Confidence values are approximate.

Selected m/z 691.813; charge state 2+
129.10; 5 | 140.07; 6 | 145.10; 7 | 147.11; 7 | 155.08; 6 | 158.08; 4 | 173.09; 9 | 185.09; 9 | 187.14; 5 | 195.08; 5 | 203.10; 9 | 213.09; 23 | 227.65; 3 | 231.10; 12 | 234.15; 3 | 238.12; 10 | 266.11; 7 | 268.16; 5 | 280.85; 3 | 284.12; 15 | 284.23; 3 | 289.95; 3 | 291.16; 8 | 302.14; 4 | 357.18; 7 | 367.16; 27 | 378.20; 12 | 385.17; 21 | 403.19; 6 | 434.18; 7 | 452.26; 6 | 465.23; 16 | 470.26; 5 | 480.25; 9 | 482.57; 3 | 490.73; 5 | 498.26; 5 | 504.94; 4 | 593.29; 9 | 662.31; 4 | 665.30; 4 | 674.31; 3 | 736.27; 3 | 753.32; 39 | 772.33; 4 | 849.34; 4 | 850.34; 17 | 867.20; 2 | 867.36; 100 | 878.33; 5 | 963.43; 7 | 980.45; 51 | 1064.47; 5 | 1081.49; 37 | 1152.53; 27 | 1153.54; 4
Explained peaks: 147.11 (y1 +K); 234.15 (y2 +S); 291.16 (y3 +G); 378.20 (y4 +S); 465.23 (y5 +S); 593.29 (y6 +Q); 753.32 (y7 +C[+57.0215]); 867.36 (y8 +N); 434.18 (y8++); 980.45 (y9 +L); 490.73 (y9++); 1081.49 (y10 +T); 1152.53 (y11 +A); 231.10 (b2 +ET); 302.14 (b3 +A); 403.19 (b4 +T); 129.10 (y1-H2O); 849.34 (y8-H2O); 850.34 (y8-NH3); 963.43 (y9-NH3); 1064.47 (y10-NH3); 213.09 (b2-H2O); 284.12 (b3-H2O); 385.17 (b4-H2O); 498.26 (b5-H2O); 772.33 (b7-H2O); 203.10 (a2); 145.10 (int. TA-CO); 155.08 (int. TA-H2O); 173.09 (int. TA)
Candidates:
1. ETATLNC[+57.0215]QSSGSK 99%
Mods: carbamidomethylation on C7; Intensity explained: 76%; Bonds covered: 11 of 12; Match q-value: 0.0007; Organism: Mus musculus; Residues the ladder does not order: E1-T2

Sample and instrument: Species in the dataset: Homo sapiens and Mus musculus. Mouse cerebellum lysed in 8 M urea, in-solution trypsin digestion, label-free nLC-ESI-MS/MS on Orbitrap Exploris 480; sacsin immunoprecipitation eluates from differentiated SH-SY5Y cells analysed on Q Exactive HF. The sample: strain: C57BL/6; material: cerebellum; genotype: Sacs knockout; extract: whole tissue lysate (8 M urea); method: Orbitrap Exploris 480. Proteolytic enzyme: trypsin. Fragmentation by HCD.